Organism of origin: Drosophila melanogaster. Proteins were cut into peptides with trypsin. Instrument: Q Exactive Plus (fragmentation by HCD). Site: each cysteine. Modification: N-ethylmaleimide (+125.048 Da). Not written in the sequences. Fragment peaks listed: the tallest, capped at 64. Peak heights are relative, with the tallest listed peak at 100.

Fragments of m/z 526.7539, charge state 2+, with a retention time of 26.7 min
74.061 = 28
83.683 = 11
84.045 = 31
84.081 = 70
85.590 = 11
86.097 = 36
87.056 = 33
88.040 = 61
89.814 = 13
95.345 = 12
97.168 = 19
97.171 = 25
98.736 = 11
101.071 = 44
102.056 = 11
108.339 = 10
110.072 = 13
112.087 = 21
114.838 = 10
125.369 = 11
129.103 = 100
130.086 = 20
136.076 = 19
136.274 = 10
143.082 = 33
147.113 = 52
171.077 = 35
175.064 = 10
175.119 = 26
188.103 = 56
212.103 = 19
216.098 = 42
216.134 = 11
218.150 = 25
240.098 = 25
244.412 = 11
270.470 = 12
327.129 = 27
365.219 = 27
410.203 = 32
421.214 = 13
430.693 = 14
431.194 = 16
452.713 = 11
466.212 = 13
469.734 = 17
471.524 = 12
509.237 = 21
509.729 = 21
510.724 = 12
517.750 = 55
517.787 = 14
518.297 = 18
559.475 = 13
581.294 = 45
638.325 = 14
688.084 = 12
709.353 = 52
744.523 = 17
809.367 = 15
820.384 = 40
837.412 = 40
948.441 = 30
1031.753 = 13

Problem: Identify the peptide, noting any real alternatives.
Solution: NTQQSEFAK (0.99)

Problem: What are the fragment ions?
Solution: y(1)+ = 147.113 | y(2)+ = 218.150 | y(3)+ = 365.219 | y(5)+ = 581.294 | y(6)+ = 709.353 | y(7)+ = 837.412 | y(8)++ = 469.734 | b(2)+ = 216.098 | y(1)-H2O+ = 129.103 | y(1)-NH3+ = 130.086 | y(7)-NH3+ = 820.384 | y(7)-H2O++ = 410.203 | b(3)-NH3+ = 327.129 | a(1)+ = 87.056 | a(2)+ = 188.103 | p-H2O++ = 517.750 | imm(T) = 74.061 | imm(E-H2O) = 84.045 | imm(K-NH3) = 84.081 | imm(Q) = 101.071 | imm(E) = 102.056

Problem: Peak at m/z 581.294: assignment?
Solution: m/z 581.294: y(5)+, the last 5 residues (SEFAK), charge 1+.